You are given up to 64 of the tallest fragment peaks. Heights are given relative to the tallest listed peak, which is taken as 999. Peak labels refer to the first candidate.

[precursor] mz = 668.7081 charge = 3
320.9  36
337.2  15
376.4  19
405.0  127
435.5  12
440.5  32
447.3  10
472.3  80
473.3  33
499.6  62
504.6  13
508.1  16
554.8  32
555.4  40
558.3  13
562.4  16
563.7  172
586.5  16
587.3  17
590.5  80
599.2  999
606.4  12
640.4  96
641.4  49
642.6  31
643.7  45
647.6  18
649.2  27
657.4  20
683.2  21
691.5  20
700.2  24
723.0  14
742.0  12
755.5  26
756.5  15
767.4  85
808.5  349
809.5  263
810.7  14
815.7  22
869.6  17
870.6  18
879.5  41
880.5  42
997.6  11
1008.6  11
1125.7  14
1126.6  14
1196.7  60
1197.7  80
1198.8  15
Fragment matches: 472.3 y4, 640.4 y6 +PA, 320.9 y6 2+, 808.5 y8 +PA, 405.0 y8 2+, 879.5 y9 +A, 440.5 y9 2+, 755.5 b5, 1125.7 b8 +NQQ, 563.7 b8 2+, 1196.7 b9 +A, 599.2 b9 2+, 683.2 b11 2+ +PA, 767.4 b13 2+ +PA, 815.7 b14 2+ +P, 473.3 y4 isotope, 641.4 y6 isotope, 756.5 b5 isotope
Best candidate: [TMT6plex]-ILADLNQQAPAPAPAER (almost certain)
Formula: C85[13C]4H147N24[15N]O27
Theoretical neutral mass: 2003.1003 Da
Precursor error: +1.1 ppm
Bonds covered: 6 of 16
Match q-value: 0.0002
Protein match: Krueppel-like factor 13 (KLF13, Q9Y2Y9)
Measured neutral mass: 2003.102 Da

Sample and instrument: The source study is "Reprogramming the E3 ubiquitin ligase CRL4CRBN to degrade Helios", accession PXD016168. The analysed material came from Homo sapiens. Recorded for this sample: run type: fraction series; strain: Jurkat; material: cells; health: T-cell acute lymphoblastic leukemia cell line; time: 4 hours; tmt channels: vehicle (DMSO) x3, ALV1 1 µM, ALV2 1 µM; fraction: 24. Peptides were produced with trypsin as the protease. Setup: Orbitrap Fusion Lumos, CID. Fragments were measured at unit resolution, so match them within 0.5 m/z.